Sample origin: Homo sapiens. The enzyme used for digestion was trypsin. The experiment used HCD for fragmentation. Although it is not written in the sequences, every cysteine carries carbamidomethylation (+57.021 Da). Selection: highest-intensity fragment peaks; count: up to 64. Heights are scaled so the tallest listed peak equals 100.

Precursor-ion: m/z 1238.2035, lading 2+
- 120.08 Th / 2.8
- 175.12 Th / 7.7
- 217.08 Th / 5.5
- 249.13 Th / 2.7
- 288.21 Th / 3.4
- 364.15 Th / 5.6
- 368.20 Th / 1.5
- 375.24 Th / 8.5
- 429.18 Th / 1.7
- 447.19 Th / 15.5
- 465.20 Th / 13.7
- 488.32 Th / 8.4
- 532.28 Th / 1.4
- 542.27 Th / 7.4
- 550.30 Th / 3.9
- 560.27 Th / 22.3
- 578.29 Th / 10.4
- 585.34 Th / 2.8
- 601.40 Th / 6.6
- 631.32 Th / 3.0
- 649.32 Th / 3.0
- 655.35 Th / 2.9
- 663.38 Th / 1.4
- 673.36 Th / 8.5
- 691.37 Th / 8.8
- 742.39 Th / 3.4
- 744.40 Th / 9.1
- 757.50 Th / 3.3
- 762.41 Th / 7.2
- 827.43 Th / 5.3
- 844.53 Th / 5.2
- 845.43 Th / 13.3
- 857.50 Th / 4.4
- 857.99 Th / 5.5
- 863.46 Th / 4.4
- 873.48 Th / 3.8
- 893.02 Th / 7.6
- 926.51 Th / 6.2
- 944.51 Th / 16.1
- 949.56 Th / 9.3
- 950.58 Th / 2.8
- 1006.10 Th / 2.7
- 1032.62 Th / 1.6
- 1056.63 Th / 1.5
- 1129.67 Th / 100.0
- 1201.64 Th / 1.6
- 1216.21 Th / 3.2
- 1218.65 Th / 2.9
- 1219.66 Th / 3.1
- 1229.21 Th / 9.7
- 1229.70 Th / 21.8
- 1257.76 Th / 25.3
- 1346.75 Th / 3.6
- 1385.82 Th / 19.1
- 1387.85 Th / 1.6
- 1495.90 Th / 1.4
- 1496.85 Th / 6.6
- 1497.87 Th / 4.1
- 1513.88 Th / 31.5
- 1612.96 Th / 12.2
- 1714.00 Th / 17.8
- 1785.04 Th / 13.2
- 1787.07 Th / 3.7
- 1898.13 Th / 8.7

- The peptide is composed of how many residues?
  23 residues.

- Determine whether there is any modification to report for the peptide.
  No, none.

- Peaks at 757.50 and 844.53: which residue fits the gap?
  The difference is 87.03, which corresponds to serine (S), residue mass 87.03.

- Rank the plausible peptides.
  {"SEFTILATVQQKPSTSGVILSIR": "99%"}

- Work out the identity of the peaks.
  - 120.08: imm. F
- 175.12: y1
- 217.08: b2
- 249.13: int FT
- 288.21: y2
- 364.15: b3
- 375.24: y3
- 447.19: b4-H2O
- 465.20: b4
- 488.32: y4
- 560.27: b5-H2O
- 578.29: b5
- 601.40: y5
- 663.38: a6
- 673.36: b6-H2O
- 691.37: b6
- 744.40: b7-H2O
- 757.50: y7
- 762.41: b7
- 844.53: y8
- 857.50: y16²⁺
- 863.46: b8
- 893.02: y17²⁺
- 944.51: b9-H2O
- 949.56: y18²⁺
- 1006.10: y19²⁺
- 1032.62: y10
- 1056.63: y20²⁺
- 1129.67: y11
- 1218.65: b11
- 1229.21: prec-H2O²⁺
- 1229.70: prec-NH3²⁺
- 1257.76: y12
- 1346.75: b12
- 1385.82: y13
- 1496.85: y14-NH3
- 1513.88: y14
- 1612.96: y15
- 1714.00: y16
- 1785.04: y17
- 1898.13: y18

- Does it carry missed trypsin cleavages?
  None present.

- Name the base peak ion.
  m/z 1129.67 corresponds to y11, i.e. the last 11 residues (PSTSGVILSIR), charge 1+.